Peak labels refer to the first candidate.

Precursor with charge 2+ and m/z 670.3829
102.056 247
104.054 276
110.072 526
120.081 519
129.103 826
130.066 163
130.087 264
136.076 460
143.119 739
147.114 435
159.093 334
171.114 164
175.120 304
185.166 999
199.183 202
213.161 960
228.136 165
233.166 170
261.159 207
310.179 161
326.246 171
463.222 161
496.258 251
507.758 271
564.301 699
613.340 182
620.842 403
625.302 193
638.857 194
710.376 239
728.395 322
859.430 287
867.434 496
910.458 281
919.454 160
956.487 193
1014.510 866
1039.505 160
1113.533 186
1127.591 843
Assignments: 147.114: y(1) +K, 310.179: y(2) +Y, 496.258: y(3) +W, 625.302: y(4) +E, 867.434: y(6) +NK, 1014.510: y(7) +F, 507.758: y(7)^2, 1127.591: y(8) +L, 564.301: y(8)^2, 620.842: y(9)^2 +L, 213.161: b(2) +VL, 326.246: b(3) +L, 129.103: y(1)-H2O, 130.087: y(1)-NH3, 185.166: a(2), 233.166: int(LF-CO), 261.159: int(LF), 102.056: imm(E), 120.081: imm(F), 136.076: imm(Y), 159.093: imm(W)
Proposed peptide: VLLFNKEWYK (probable, 90%)
Mods: none | Calculated monoisotopic mass: 1338.7336 Da | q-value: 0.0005 | Source protein: AlgX/AlgJ SGNH hydrolase-like domain-containing protein (C3Y92_10845, A0A4V0YQW2) | Observed mass: 1338.751 Da

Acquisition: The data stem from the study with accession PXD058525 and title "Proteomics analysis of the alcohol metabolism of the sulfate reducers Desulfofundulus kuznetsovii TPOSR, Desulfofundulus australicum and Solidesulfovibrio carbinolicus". Label-free proteomics of sulfate-reducing bacteria grown on different alcohols as electron donors, with lactate as a non-alcohol control, to identify the alcohol dehydrogenases and aldehyde oxidoreductases used. Desulfofundulus kuznetsovii TPOSR was grown on methanol, ethanol, propanediols, butanol, pentanol and heptanol, with and without cobalt and vitamin B12. Desulfofundulus australicum and Solidesulfovibrio carbinolicus were grown on methanol, ethanol and lactate, in biological triplicates. The sample: material: cells; genotype: wild type; treatment: electron donor: methanol; dose: 20 mM; medium: sulfate basal medium with cobalt and vitamin B12; time: mid-exponential phase. The enzyme used for digestion was trypsin. For these measurements the instrument was Orbitrap Exploris 480 and fragmentation was done by HCD.